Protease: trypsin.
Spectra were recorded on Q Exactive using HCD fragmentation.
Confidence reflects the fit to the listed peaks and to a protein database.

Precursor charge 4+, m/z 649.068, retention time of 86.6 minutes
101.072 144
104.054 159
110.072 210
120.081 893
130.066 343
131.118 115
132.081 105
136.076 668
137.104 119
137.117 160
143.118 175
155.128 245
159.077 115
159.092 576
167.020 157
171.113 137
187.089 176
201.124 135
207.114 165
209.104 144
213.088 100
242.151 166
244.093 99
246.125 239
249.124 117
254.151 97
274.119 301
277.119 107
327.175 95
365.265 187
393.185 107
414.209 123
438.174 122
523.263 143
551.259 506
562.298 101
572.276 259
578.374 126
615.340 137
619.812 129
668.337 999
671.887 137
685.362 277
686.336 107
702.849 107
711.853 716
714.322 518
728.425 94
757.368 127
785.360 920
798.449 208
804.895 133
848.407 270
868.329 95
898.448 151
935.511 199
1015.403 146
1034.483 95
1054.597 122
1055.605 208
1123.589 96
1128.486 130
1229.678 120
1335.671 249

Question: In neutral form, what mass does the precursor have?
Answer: Neutral mass: 2592.243 Da; formula: (m/z − 1.00728) × 4.

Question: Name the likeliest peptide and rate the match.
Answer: AHDGGIYAISWSPDSTHLLSASGDK(+8.01) - high

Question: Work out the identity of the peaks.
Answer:
110.072 → immonium H
136.076 → immonium Y
137.117 → y1-H2O
143.118 → GI-CO internal
155.128 → y1
159.077 → SA internal
159.092 → immonium W
171.113 → GI internal
201.124 → IS internal
209.104 → b2
213.088 → PD internal
246.125 → SW-CO internal
274.119 → SW internal
327.175 → y3
393.185 → b8++
414.209 → y4
438.174 → b5
523.263 → a6
551.259 → b6
562.298 → y11++
572.276 → y6
619.812 → y12++
668.337 → y13++
685.362 → y7
702.849 → y14-H2O++
711.853 → y14++
714.322 → b7
757.368 → a8
785.360 → b8
798.449 → y8
804.895 → y15++
848.407 → y16++
898.448 → b9
935.511 → y9
1123.589 → y11
1335.671 → y13

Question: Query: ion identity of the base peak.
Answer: The peak at m/z 668.337 comes from y13++, that is, the last 13 residues (PDSTHLLSASGDK), charge 2+.

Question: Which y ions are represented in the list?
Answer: y1, y3, y4, y6, y7, y8, y9, y11, y12, y13, y14, y15 and y16.

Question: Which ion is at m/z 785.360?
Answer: m/z 785.360, ion b8, the first 8 residues (AHDGGIYA), charge 1+.